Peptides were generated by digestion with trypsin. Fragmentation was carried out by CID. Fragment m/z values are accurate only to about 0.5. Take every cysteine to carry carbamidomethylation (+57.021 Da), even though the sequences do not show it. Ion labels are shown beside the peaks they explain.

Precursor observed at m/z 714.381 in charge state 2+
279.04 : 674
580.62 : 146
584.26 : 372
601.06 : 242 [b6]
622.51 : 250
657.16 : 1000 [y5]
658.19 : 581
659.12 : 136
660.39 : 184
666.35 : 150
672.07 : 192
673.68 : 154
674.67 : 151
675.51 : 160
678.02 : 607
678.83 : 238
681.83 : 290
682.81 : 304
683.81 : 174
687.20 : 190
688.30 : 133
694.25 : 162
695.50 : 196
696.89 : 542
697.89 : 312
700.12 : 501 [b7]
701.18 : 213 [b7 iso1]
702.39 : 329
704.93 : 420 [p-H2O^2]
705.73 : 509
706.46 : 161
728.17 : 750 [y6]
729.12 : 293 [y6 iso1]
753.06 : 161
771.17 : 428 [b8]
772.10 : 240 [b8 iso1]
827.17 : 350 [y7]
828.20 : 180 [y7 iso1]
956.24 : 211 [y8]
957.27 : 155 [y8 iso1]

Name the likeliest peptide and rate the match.
- LATDAEVAPWVQK [0.99]

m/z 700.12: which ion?
That's b7 at m/z 700.12, in other words the first 7 residues (LATDAEV), charge 1+.